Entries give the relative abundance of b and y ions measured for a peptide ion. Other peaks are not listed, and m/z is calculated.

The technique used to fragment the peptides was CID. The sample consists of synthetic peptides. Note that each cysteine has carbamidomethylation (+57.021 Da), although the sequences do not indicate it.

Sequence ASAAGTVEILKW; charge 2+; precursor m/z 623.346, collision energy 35
205.097	250	y1
230.114	20	b3
301.151	60	b4
333.192	450	y2
358.172	20	b5
446.276	140	y3
459.220	40	b6
508.792	10	y9++
521.301	130	b11++
544.311	40	y10++
558.288	70	b7
559.360	120	y4
587.827	20	y11++
687.331	60	b8
688.403	180	y5
787.471	110	y6
800.415	170	b9
888.519	80	y7
913.499	649	b10
945.540	270	y8
1016.578	80	y9
1041.594	999	b11
1087.615	40	y10

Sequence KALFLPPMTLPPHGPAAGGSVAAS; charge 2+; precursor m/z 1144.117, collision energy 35
460.292	50	b4
573.376	330	b5
653.883	10	b12++
670.429	30	b6
767.481	10	b7
787.394	40	y10
799.450	10	b15++
809.406	10	y18++
834.968	10	b16++
844.416	60	y11
857.933	110	y19++
870.487	30	b17++
898.522	60	b8
914.475	30	y20++
927.508	30	b19++
971.024	40	b20++
981.475	160	y12
988.009	10	y21++
999.570	90	b9
1020.559	180	b21++
1044.551	10	y22++
1056.077	200	b22++
1078.528	50	y13
1080.070	60	y23++
1091.596	380	b23++
1112.654	490	b10
1175.580	470	y14
1209.706	10	b11
1288.664	70	y15
1389.712	40	y16
1443.818	130	b13
1500.840	60	b14
1520.753	30	y17
1617.805	80	y18
1668.929	10	b16
1714.858	999	y19
1739.967	20	b17
1827.942	50	y20
1975.011	20	y21

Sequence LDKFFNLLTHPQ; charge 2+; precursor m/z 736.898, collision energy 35
229.118	10	b2
244.129	410	y2
354.706	20	y6++
357.213	150	b3
381.188	150	y3
383.200	40	b6++
411.727	20	y7++
482.236	280	y4
504.282	500	b4
546.808	30	b9++
558.795	20	y9++
595.320	609	y5
615.338	80	b10++
622.843	679	y10++
651.350	320	b5
663.864	839	b11++
680.356	350	y11++
708.404	829	y6
765.393	90	b6
822.447	430	y7
878.477	240	b7
969.515	999	y8
991.561	220	b8
1092.609	190	b9
1116.584	679	y9
1229.668	729	b10
1244.679	30	y10
1326.720	120	b11

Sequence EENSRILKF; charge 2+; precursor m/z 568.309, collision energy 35
166.086	50	y1
259.092	50	b2
294.181	260	y2
338.729	10	y5++
365.180	10	b6++
382.245	20	y6++
407.265	90	y3
421.722	50	b7++
439.266	200	y7++
460.167	30	b4
485.769	639	b8++
503.788	180	y8++
520.349	70	y4
616.269	100	b5
676.450	40	y5
729.353	220	b6
763.482	50	y6
842.437	999	b7
877.525	110	y7
970.532	110	b8
1006.568	30	y8

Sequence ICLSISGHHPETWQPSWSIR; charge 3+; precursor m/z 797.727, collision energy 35
274.122	60	b2
387.206	20	b3
474.238	30	b4
561.314	10	y4
616.298	50	b11++
648.346	20	y5
666.822	40	b12++
693.844	120	y11++
745.399	380	y6
762.373	60	y12++
823.891	260	b14++
830.903	30	y13++
859.413	110	y14++
868.435	20	b8
873.458	80	y7
902.929	380	y15++
959.471	180	y16++
1002.987	619	y17++
1005.493	110	b9
1059.537	999	y8
1139.545	90	y19++
1160.585	40	y9
1386.680	90	y11
1523.739	10	y12

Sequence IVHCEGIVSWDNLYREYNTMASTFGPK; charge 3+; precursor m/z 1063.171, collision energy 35
350.219	54	b3
510.249	27	b4
636.335	27	y6
639.292	81	b5
696.313	81	b6
707.372	54	y7
751.359	27	y13++
809.397	162	b7
832.891	27	y14++
838.413	54	y8
889.433	27	y15++
908.466	216	b8
939.460	81	y9
946.454	513	y16++
986.473	297	b16++
995.498	81	b9
1003.967	81	y17++
1053.503	108	y10
1097.007	189	y18++
1125.026	54	b18++
1140.523	729	y19++
1175.550	27	b19++
1181.577	54	b10
1190.057	621	y20++
1216.567	54	y11
1241.070	54	b20++
1246.599	162	y21++
1275.110	621	y22++
1276.589	162	b21++
1296.604	81	b11
1320.104	27	b22++
1339.631	567	y23++
1345.609	54	y12
1419.647	999	y24++
1472.673	54	b25++
1488.176	216	y25++